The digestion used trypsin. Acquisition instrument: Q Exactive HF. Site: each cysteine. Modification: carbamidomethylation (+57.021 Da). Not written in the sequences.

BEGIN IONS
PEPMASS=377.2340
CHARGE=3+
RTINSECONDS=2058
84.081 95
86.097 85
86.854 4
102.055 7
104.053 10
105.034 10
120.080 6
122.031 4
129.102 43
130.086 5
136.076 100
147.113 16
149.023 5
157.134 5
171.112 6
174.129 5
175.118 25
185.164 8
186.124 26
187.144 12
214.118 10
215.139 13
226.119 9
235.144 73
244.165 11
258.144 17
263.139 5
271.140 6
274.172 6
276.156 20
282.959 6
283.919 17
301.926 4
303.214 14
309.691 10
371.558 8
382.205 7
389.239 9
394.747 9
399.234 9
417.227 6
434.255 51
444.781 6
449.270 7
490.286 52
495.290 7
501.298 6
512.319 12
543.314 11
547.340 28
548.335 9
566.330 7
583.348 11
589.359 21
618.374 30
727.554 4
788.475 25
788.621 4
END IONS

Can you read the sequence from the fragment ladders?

The precursor, m/z 377.2340 with charge state 3+, has neutral mass 1128.680 Da.

y series | from C-terminus | start H2O + H+ (19.018):
y1 175.118: +156.100 = R
y2 303.214: +128.096 = K
y3 434.255: +131.041 = M
y4 547.340: +113.085 = L/I
y5 618.374: +71.034 = A
y7 788.475: +170.101 = a gap, perhaps A + V, or G + L/I
Intact peptide (MH+) less the final y ion: 341.21 = a gap that this step does not resolve

Reading from the N-terminal end, the b series starts at a proton (1.007):
b ion 399.234: +398.227 = a gap that this step does not resolve
b ion 512.319: +113.085 = L/I
b ion 583.348: +71.029 = A

Given the precursor mass, the b ion at 399.234 and the y ion at 788.475 break bonds that are 57.01 apart: G

Together the steps give [341.21 Da]GLALMKR, with each open stretch written as its mass. Read L as L or I.

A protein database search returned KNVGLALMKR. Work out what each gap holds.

- KNV: calculated 341.206, observed 341.21
Calculated mass 1128.680 Da; observed 1128.680 Da.

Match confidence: 99%
Peak labels: 84.081 is imm(K-NH3), 86.097 is imm(L/I), 104.053 is imm(M), 175.118 is y1, 226.119 is b2-NH3, 271.140 is int(NVG), 274.172 is y4++, 303.214 is y2, 309.691 is y5++, 371.558 is prec-NH3+++, 382.205 is b4-NH3, 394.747 is y7++, 399.234 is b4, 417.227 is y3-NH3, 434.255 is y3, 495.290 is b5-NH3, 501.298 is y9++, 512.319 is b5, 547.340 is y4, 566.330 is b6-NH3, 583.348 is b6, 618.374 is y5, 788.475 is y7